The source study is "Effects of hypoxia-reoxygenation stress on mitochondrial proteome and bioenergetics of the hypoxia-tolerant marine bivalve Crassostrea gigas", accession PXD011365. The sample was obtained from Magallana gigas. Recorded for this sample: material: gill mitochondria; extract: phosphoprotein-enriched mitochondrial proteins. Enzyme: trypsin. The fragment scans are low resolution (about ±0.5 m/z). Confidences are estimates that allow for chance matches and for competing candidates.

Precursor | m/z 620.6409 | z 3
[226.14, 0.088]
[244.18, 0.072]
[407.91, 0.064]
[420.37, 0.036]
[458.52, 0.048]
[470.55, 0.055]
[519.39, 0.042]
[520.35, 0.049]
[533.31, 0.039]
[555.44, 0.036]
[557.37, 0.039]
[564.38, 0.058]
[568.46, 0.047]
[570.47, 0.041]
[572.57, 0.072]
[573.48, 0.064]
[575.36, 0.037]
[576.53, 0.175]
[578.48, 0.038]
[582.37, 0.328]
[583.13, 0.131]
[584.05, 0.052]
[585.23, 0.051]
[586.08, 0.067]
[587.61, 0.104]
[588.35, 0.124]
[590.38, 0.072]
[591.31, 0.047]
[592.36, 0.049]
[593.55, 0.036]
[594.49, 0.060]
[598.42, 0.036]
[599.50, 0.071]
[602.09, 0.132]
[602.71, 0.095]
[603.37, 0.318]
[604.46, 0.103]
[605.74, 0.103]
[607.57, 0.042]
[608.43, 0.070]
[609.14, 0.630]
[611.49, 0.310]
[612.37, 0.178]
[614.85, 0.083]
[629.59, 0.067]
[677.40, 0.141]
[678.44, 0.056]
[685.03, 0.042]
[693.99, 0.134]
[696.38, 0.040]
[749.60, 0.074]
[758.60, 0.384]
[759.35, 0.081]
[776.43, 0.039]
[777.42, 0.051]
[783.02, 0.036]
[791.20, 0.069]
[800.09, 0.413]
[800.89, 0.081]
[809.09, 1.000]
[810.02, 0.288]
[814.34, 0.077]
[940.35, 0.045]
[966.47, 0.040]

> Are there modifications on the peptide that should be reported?
None.

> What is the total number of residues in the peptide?
16 residues long.

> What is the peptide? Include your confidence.
DKTEEIQTTHSSLQSR [near certain]

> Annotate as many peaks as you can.
y5 (590.38) | y6 (677.40) | y7 (814.34) | y11++ (629.59) | y12++ (693.99) | y13++ (758.60) | y14++ (809.09) | y15+++ (582.37) | b5 (603.37) | b10++ (592.36) | b14++ (800.09) | b2-H2O (226.14) | p-H2O+++ (614.85) | b5 M+1 (604.46) | y6 M+1 (678.44)

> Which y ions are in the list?
y5, y6, y7, y11, y12, y13, y14 and y15.